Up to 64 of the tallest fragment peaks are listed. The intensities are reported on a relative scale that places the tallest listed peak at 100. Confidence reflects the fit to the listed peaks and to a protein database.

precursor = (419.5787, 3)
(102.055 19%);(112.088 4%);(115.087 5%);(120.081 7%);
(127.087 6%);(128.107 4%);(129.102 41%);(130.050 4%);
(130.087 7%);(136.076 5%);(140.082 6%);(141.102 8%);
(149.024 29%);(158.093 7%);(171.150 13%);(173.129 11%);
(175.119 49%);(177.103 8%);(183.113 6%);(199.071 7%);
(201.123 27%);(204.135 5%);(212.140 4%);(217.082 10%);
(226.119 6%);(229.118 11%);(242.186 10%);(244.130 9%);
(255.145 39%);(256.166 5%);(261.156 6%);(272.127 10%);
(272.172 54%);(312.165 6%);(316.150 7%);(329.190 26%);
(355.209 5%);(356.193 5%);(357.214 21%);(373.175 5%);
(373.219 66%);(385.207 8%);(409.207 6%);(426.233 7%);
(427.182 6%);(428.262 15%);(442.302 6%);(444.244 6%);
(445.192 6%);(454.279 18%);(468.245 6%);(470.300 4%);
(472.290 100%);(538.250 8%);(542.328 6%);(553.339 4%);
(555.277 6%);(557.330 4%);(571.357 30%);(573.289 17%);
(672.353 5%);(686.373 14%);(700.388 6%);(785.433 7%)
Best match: IKDISEVVTPR
Confidence: high, 98%
Chemical formula: C55H97N15O18
Matched intensity: 64%
Bond coverage: 9 of 10
Protein's organism: Canis lupus
Measured neutral mass: 1255.714 Da
Peaks accounted for: 102.06 [imm E], 112.09 [imm R-NH3], 158.09 [y1-NH3], 173.13 [IS-CO internal], 175.12 [y1], 183.11 [IS-H2O internal], 199.07 [SE-H2O internal], 201.12 [IS internal], 217.08 [SE internal], 229.12 [DI internal], 242.19 [b2], 244.13 [KD internal], 255.15 [y2-NH3], 272.17 [y2], 316.15 [DIS internal], 355.21 [y3-H2O], 356.19 [y3-NH3], 357.21 [b3], 373.22 [y3], 442.30 [a4], 444.24 [KDIS internal], 445.19 [DISE internal], 454.28 [y4-H2O], 470.30 [b4], 472.29 [y4], 557.33 [b5], 571.36 [y5], 686.37 [b6], 785.43 [b7]

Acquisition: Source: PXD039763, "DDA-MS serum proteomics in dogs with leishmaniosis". Sample origin: Canis lupus familiaris. Recorded for this sample: material: serum; extract: SCX elution 100 mM NH4HCO3. Protease for the digest: trypsin. Instrument of acquisition: Q Exactive.